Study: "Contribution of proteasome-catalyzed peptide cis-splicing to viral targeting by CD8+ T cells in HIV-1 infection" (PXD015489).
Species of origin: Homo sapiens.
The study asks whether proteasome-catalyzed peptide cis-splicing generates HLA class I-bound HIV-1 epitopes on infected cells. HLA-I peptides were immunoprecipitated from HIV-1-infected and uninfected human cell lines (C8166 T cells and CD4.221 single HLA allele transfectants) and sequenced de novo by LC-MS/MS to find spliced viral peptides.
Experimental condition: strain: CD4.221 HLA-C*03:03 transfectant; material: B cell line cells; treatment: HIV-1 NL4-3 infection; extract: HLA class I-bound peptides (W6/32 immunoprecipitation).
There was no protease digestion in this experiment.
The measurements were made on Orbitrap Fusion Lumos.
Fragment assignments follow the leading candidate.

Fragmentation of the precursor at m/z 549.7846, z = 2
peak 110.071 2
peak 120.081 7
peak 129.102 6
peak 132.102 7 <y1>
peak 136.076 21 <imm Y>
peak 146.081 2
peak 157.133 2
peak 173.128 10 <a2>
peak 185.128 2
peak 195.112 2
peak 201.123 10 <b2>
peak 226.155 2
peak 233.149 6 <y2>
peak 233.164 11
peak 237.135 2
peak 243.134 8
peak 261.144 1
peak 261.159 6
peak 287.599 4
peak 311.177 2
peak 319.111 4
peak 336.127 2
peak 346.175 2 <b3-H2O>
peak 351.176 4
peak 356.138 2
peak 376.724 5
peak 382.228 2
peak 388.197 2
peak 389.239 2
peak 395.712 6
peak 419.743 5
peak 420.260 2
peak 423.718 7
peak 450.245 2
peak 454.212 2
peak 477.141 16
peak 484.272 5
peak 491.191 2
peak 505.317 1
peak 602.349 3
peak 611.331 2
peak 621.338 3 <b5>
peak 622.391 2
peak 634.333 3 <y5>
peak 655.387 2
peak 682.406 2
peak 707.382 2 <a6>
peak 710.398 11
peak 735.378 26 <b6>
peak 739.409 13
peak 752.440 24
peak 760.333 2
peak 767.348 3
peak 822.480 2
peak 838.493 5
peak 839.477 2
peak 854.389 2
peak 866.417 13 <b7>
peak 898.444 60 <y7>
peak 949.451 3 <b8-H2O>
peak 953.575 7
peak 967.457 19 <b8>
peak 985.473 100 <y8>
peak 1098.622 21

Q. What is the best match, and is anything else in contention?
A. ISYTRNMTL
Estimated confidence: firm
Alternatives: none close

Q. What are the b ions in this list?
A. b2, b5, b6, b7 and b8.

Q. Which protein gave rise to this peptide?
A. Methylcrotonoyl-CoA carboxylase subunit alpha, mitochondrial (MCCC1, Q96RQ3), residues 547 to 555.